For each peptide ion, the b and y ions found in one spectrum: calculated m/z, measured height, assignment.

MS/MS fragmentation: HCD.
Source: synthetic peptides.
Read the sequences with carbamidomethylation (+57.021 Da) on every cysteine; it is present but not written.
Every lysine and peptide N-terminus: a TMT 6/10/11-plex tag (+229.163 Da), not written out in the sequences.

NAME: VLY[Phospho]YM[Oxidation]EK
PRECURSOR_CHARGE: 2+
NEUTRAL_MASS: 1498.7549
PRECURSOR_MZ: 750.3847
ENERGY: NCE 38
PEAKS
329.239[100] b1,
376.276[45] y1,
442.323[44] b2,
505.318[21] y2,
652.354[3] y3,
685.352[30] b3,
815.417[3] y4,
848.416[11] b4,
995.451[4] b5,
1058.447[2] y5,
1124.494[1] b6,
1171.531[3] y6

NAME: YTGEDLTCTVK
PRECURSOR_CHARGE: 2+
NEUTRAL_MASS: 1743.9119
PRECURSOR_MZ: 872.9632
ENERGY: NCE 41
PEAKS
376.276[65] y1,
393.234[54] b1,
475.344[20] y2,
494.281[19] b2,
551.303[12] b3,
576.392[15] y3,
680.345[21] b4,
736.422[14] y4,
795.372[100] b5,
837.470[10] y5,
908.456[17] b6,
950.554[8] y6,
1009.504[8] b7,
1065.581[3] y7,
1169.535[4] b8,
1251.645[2] y9,
1270.582[3] b9,
1352.693[3] y10

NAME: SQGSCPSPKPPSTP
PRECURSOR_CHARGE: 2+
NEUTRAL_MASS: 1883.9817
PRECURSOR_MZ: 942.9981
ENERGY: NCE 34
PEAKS
317.202[12] b1,
401.203[10] y4,
445.261[12] b2,
498.256[100] y5,
502.282[6] b3,
589.314[14] b4,
694.374[96] b9^2,
742.900[9] b10^2,
749.345[24] b5,
834.943[25] b12^2,
885.466[40] b13^2,
933.430[23] b7,
952.567[15] y7,
1136.651[10] y9,
1387.740[34] b9

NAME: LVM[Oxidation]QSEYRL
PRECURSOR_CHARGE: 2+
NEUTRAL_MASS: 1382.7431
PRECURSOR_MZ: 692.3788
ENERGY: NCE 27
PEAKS
288.203[4] y2,
343.254[35] b1,
442.323[22] b2,
451.266[100] y3,
589.358[6] b3,
626.831[30] b8^2,
667.341[4] y5,
717.417[8] b4,
795.400[5] y6,
804.449[5] b5,
933.491[49] b6,
942.435[4] y7,
1041.503[12] y8,
1096.555[4] b7

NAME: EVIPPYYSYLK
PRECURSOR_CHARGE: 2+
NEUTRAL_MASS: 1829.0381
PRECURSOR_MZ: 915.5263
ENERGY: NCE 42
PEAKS
359.213[100] b1,
376.276[22] y1,
458.281[74] b2,
489.360[12] y2,
571.365[19] b3,
630.347[1] y8^2,
652.423[6] y3,
739.455[7] y4,
902.518[4] y5,
1065.582[2] y6,
1162.635[4] y7,
1259.687[6] y8

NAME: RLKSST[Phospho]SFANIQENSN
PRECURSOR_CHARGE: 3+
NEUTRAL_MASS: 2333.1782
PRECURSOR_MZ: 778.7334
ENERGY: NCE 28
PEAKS
133.061[15] y1,
220.093[29] y2,
334.136[19] y3,
591.237[16] y5,
606.349[10] b6^2,
723.400[31] b8^2,
758.918[39] b9^2,
815.940[100] b10^2,
872.482[68] b11^2,
936.511[90] b12^2,
1001.032[47] b13^2,
1058.054[21] b14^2

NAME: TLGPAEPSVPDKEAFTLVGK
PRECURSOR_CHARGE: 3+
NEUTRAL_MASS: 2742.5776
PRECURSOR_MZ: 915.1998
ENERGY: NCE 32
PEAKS
331.218[33] b1,
433.297[33] y2,
444.302[33] b2,
501.323[33] b3,
532.366[22] y3,
645.450[11] y4,
669.413[11] b5,
725.955[100] y9^2,
746.497[11] y5,
798.456[67] b6,
831.995[78] y11^2,
890.498[22] b13^2,
893.566[11] y6,
926.017[11] b14^2,
964.603[11] y7,
973.572[78] y14^2,
982.541[11] b8,
999.551[11] b15^2,
1050.075[11] b16^2,
1081.609[22] b9,
1106.617[11] b17^2,
1122.138[22] y17^2,
1150.649[33] y18^2,
1156.151[11] b18^2,
1207.191[11] y19^2,
1293.689[56] b11

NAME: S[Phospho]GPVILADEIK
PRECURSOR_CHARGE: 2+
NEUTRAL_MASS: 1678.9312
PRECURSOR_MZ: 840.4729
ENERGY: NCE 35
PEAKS
376.276[100] y1,
397.169[37] b1,
454.190[4] b2,
489.360[47] y2,
618.402[49] y3,
650.311[11] b4,
733.429[22] y4,
763.395[16] b5,
804.466[32] y5,
876.479[8] b6,
917.551[33] y6,
947.516[6] b7,
1030.635[16] y7,
1062.543[7] b8,
1226.756[7] y9,
1283.777[18] y10,
1304.670[4] b10

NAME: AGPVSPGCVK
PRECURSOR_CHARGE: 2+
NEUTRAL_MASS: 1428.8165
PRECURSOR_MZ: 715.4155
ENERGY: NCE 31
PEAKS
301.207[46] b1,
358.229[32] b2,
376.276[34] y1,
395.228[7] y5^2,
438.744[6] y6^2,
475.344[11] y2,
536.805[7] y8^2,
554.350[44] b4,
565.315[14] y9^2,
635.375[6] y3,
641.382[71] b5,
692.396[11] y4,
789.449[100] y5,
876.481[54] y6,
955.487[9] b8,
975.549[5] y7,
1054.555[19] b9,
1072.602[41] y8,
1129.624[53] y9

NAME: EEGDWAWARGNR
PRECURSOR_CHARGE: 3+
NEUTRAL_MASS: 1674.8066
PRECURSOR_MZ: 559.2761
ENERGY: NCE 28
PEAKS
175.119[6] y1,
346.183[3] y3,
359.213[2] b1,
380.204[2] y6^2,
488.255[3] b2,
508.762[100] y8^2,
545.277[3] b3,
594.786[4] y10^2,
659.308[3] y11^2,
660.304[35] b4,
665.823[1] b9^2,
751.355[5] b11^2,
846.383[3] b5,
917.420[4] b6

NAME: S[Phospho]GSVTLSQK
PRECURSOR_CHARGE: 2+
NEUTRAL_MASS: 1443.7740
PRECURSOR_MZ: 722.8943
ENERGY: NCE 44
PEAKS
376.276[100] y1,
397.169[25] b1,
504.334[37] y2,
591.366[71] y3,
704.450[28] y4,
805.498[21] y5,
904.567[6] y6

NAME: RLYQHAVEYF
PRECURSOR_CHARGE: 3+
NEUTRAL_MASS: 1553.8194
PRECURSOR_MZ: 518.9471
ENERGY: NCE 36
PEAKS
166.086[22] y1,
329.150[6] y2,
386.271[2] b1,
395.742[8] b4^2,
464.272[89] b5^2,
499.790[100] b6^2,
549.325[32] b7^2,
613.846[39] b8^2,
662.419[2] b3,
695.377[2] b9^2,
790.477[13] b4,
927.536[3] b5,
998.573[2] b6,
1226.684[1] b8

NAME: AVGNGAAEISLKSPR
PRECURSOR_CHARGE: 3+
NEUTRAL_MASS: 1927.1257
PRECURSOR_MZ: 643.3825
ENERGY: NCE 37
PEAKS
175.119[34] y1,
272.172[26] y2,
301.207[76] b1,
358.734[5] y4^2,
359.204[26] y3,
400.276[45] b2,
415.276[8] y5^2,
457.297[24] b3,
458.793[21] y6^2,
515.335[100] y7^2,
571.340[21] b4,
579.856[13] y8^2,
615.374[18] y9^2,
628.362[71] b5,
650.893[8] y10^2,
679.404[24] y11^2,
699.399[74] b6,
716.462[21] y4,
736.425[16] y12^2,
764.936[79] y13^2,
770.436[55] b7,
785.472[34] b12^2,
814.470[82] y14^2,
828.988[24] b13^2,
899.478[89] b8,
916.578[53] y6,
1029.662[24] y7,
1099.594[11] b10,
1158.704[16] y8,
1212.679[8] b11,
1229.741[26] y9,
1300.779[5] y10,
1357.800[11] y11,
1471.843[11] y12,
1528.865[8] y13